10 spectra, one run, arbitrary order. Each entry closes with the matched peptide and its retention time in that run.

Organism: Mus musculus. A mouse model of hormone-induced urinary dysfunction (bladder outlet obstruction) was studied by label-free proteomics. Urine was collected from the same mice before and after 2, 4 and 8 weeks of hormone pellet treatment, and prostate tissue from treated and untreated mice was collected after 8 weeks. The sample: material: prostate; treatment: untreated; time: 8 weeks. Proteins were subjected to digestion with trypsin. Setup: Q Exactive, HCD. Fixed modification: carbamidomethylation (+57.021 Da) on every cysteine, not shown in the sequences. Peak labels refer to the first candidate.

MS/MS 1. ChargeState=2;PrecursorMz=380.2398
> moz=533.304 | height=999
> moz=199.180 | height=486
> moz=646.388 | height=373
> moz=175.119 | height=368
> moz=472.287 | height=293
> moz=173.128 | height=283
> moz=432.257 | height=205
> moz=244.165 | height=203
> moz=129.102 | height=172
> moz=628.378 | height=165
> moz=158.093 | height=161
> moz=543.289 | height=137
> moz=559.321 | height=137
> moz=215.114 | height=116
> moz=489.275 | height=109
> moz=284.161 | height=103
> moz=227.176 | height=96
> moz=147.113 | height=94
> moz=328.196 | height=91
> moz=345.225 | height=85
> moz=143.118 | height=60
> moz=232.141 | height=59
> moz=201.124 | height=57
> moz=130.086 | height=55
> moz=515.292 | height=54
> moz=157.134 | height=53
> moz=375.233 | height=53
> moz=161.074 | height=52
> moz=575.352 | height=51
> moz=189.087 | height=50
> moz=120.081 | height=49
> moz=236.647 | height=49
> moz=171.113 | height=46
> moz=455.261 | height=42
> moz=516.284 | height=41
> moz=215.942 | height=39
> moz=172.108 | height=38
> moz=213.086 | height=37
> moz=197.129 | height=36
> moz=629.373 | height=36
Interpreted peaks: int LG-28 143.118; y1-17 158.093; int LG 171.113; int SL-28 173.128; y1 175.119; int TS 189.087; a2 199.180; int SL 201.124; y2-17 215.114; b2 227.176; y2 232.141; y3-17 328.196; y3 345.225; y4 432.257; y5-18 515.292; y5 533.304; y6-18 628.378; y6 646.388
Match: ILTSLGR (0.95)
RT: 31.1 min

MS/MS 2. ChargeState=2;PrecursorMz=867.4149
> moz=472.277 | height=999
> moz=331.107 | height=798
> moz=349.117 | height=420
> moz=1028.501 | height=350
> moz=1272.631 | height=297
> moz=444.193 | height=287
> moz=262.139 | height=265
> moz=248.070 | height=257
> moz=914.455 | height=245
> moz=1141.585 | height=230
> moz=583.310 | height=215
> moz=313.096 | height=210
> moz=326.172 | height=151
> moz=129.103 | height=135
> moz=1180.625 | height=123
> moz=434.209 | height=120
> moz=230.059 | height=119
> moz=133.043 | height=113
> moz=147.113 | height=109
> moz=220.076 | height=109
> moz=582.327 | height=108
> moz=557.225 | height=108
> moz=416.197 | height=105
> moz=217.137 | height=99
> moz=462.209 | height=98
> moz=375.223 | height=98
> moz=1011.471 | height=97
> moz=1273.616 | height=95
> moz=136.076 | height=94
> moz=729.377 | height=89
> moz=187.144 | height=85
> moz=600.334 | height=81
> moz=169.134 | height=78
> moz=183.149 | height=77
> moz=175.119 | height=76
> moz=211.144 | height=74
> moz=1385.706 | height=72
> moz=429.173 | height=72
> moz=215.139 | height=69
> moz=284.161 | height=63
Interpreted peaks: y1-18 129.103; a1 133.043; y1 147.113; int PL-28 183.149; int TI-28 187.144; int PL 211.144; int TI 215.139; a2 220.076; b2-18 230.059; b2 248.070; y2 262.139; int PLD 326.172; b3-18 331.107; b3 349.117; y3 375.223; int MING 416.197; int NGQE 429.173; b4-18 444.193; y4 472.277; y5-18 582.327; y5-17 583.310; y5 600.334; y6 729.377; y8 914.455; y9-17 1011.471; y9 1028.501; y10 1141.585; y11 1272.631; y12 1385.706
Match: CSTIMINGQEQPLDK (0.99)
RT: 46.2 min

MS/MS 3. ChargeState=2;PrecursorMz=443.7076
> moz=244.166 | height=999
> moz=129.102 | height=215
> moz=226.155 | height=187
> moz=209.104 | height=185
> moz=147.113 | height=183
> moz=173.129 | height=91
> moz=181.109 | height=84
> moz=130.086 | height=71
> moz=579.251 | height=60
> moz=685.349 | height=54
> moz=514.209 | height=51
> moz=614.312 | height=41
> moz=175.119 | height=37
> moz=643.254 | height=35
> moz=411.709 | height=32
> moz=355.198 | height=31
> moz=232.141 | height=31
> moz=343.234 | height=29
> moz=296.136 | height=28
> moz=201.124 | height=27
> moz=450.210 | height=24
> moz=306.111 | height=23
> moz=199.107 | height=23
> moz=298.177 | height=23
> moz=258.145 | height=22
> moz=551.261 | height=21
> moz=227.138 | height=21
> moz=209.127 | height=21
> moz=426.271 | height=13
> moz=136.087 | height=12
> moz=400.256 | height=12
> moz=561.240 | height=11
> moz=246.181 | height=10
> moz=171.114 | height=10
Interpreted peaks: y1-18 129.102; y1-17 130.086; y1 147.113; a2 181.109; b2 209.104; y2-18 226.155; y2-17 227.138; y2 244.166; b3 296.136; int ASM(ox) 306.111; y3-18 355.198; precursor-64^2+ 411.709; b5-64 450.210; b5 514.209; b6-64 579.251; y6-64 614.312; b6 643.254; y7-64 685.349
Match: HASM(ox)AEPK (0.99)
RT: 6.3 min

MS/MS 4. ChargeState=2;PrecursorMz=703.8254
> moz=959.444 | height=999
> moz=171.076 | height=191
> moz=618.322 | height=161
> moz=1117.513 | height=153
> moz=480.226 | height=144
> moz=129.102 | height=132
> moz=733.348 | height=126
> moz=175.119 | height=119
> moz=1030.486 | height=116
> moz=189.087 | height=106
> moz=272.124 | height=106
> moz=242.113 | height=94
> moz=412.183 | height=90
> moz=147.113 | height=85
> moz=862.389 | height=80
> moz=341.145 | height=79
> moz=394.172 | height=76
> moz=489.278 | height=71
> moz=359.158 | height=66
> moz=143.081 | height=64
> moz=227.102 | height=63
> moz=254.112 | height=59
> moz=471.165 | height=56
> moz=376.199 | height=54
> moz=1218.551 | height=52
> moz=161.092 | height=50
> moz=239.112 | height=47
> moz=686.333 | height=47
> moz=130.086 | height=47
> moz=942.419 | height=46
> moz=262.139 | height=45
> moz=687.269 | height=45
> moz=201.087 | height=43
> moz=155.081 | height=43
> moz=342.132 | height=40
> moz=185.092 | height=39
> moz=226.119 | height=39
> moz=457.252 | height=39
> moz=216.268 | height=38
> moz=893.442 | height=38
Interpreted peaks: a2 161.092; b2-18 171.076; y1 175.119; b2 189.087; int PE 227.102; a3 262.139; b3-18 272.124; int PED 342.132; b4-18 359.158; y3 376.199; y8^2+ 480.226; y4 489.278; y5 618.322; y6 733.348; y7 862.389; y8-17 942.419; y8 959.444; y9 1030.486; y10 1117.513; y11 1218.551
Match: STTSAPEDEISNR (0.99)
RT: 26.4 min

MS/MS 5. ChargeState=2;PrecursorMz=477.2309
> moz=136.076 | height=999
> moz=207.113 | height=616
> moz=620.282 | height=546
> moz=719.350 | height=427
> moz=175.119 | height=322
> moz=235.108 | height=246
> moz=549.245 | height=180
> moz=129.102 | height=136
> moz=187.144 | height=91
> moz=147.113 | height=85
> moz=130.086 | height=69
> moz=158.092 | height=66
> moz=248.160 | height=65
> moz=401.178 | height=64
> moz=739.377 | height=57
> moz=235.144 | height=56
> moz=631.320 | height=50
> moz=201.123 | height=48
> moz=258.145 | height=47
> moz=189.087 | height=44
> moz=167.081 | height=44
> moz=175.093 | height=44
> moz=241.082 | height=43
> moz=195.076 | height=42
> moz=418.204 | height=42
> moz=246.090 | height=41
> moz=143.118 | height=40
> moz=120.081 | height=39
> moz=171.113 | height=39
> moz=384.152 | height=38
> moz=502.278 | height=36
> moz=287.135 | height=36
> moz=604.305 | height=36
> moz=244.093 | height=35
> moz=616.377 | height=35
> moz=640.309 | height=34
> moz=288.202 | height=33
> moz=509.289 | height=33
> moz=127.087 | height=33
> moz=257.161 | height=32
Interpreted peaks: immonium Y 136.076; int VA-28 143.118; y1-17 158.092; int VA 171.113; y1 175.119; a2 207.113; b2 235.108; int NE 244.093; int MN 246.090; y2-17 287.135; y3-17 401.178; y3 418.204; y4 549.245; y5 620.282; y6 719.350
Match: AYVAMNER (0.99)
RT: 23.1 min

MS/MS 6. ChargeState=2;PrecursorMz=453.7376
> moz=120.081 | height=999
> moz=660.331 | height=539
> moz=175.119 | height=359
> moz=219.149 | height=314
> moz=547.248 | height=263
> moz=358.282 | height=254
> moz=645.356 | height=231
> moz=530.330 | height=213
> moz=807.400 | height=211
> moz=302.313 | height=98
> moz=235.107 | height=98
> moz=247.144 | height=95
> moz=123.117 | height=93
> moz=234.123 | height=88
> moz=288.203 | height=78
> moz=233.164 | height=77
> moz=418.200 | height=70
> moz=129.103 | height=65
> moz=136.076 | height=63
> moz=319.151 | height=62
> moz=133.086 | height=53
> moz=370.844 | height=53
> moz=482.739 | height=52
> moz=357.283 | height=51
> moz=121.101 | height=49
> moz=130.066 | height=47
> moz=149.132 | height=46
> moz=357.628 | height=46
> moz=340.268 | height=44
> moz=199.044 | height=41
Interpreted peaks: immonium F 120.081; y1 175.119; a2 219.149; b2 247.144; y3 418.200; y4 547.248; y5 660.331; y6 807.400
Match: VFIENER (0.99)
RT: 114.7 min

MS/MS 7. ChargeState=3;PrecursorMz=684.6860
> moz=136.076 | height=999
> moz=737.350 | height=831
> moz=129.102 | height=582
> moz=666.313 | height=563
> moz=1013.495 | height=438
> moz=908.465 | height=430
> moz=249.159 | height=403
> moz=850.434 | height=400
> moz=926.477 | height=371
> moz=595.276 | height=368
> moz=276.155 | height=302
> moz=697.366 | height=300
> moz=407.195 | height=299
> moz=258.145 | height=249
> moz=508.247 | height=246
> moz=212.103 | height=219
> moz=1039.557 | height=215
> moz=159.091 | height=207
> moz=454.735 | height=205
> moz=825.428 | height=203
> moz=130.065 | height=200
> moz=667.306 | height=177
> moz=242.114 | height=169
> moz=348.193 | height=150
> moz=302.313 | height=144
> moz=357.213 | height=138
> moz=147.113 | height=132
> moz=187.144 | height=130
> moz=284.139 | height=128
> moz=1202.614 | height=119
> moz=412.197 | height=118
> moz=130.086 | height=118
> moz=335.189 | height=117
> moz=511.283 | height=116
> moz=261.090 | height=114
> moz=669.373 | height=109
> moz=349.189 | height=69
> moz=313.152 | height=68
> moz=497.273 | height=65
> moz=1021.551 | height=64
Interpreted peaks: y1-18 129.102; y1-17 130.086; immonium Y 136.076; y1 147.113; immonium W 159.091; y2-18 258.145; int ME 261.090; y2 276.155; int PW 284.139; int YLA 348.193; b6^2+ 349.189; b3 357.213; y3 407.195; int PWQ 412.197; b8-18^2+ 454.735; y4 508.247; b5 511.283; y5 595.276; y6 666.313; a6 669.373; b6 697.366; y7 737.350; b7 825.428; y8 850.434; b8-18 908.465; b8 926.477; y9 1013.495; b9-18 1021.551; b9 1039.557; b10 1202.614
Match: KIDGPWQTIYLAASTMEK (0.99)
RT: 96.0 min

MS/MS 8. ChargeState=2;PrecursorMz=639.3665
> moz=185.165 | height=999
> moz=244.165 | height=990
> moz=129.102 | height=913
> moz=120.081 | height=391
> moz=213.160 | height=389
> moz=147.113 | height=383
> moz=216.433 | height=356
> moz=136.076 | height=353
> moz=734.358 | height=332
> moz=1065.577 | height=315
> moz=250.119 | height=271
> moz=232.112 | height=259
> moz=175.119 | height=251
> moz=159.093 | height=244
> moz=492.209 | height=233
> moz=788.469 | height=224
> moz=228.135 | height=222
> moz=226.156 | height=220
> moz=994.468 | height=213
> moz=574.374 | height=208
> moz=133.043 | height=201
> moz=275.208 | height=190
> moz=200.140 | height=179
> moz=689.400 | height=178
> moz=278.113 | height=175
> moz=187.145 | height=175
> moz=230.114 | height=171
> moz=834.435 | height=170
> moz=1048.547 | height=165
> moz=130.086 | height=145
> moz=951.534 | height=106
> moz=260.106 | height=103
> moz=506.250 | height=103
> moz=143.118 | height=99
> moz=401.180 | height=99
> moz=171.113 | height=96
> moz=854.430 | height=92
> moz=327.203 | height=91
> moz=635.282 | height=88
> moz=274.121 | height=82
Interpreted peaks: y1-18 129.102; y1-17 130.086; immonium Y 136.076; y1 147.113; immonium W 159.093; a2 185.165; b2 213.160; y2 275.208; b3 327.203; int VDW 401.180; int NYVD 492.209; y4 574.374; y5 689.400; y6 788.469; y7 951.534; y8-17 1048.547; y8 1065.577
Match: VLNYVDWIKK (0.99)
RT: 65.2 min

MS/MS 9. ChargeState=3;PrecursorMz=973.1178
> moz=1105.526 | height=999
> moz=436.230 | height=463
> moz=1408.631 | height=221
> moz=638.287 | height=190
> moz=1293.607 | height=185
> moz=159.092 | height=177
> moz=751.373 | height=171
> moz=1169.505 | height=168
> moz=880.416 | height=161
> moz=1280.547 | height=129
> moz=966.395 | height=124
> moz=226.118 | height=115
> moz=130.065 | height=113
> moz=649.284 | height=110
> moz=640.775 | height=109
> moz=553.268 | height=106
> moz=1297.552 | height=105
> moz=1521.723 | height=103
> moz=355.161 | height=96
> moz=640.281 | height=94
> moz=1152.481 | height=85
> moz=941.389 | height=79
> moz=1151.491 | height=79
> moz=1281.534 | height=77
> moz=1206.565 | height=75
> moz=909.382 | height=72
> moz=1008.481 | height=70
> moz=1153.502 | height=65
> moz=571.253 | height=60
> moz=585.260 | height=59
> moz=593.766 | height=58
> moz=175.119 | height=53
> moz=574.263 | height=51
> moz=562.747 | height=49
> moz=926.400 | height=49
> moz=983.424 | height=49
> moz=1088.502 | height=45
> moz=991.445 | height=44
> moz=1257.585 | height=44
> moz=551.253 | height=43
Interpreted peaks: immonium W 159.092; y1 175.119; int PQ 226.118; int PQE 355.161; y4 436.230; y5 551.253; y10^2+ 553.268; b5-17 574.263; b10^2+ 585.260; y6 638.287; b11-18^2+ 640.281; b11-17^2+ 640.775; b11^2+ 649.284; y7 751.373; y8 880.416; b8-17 909.382; b8 926.400; b9-17 966.395; b9 983.424; y9-17 991.445; y9 1008.481; y10-17 1088.502; y10 1105.526; b10-18 1151.491; b10-17 1152.481; b10 1169.505; y11 1206.565; b11-17 1280.547; y12 1293.607; b11 1297.552; y13 1408.631; y14 1521.723
Match: QDLPHGYDGWQVLDSTPQEISDGGFR (0.99)
RT: 87.6 min

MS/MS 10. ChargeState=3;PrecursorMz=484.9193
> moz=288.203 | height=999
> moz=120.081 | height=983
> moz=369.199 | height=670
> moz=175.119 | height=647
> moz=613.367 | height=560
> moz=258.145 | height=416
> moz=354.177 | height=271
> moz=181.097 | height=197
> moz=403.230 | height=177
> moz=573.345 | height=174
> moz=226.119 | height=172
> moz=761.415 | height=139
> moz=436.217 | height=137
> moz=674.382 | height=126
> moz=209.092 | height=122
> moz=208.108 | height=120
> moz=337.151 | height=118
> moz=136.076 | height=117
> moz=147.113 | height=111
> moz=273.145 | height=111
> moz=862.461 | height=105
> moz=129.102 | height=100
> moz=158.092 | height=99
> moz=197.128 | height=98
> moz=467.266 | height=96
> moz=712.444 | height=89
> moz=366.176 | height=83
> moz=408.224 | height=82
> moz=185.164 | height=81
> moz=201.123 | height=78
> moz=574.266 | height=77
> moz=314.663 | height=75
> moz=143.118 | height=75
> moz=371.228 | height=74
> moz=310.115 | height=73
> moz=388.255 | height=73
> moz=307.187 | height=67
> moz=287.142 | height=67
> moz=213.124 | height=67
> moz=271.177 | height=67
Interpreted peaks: y1-17 158.092; y1 175.119; b2-18 208.108; b2-17 209.092; b2 226.119; y2-17 271.177; b5-18^2+ 287.142; y2 288.203; b3-18 337.151; int EVH 366.176; y3 403.230; b4-18 436.217; b5-17 574.266; y6 674.382; y7 761.415; y8 862.461
Match: QPEVHTSTGLDLR (0.99)
RT: 35.7 min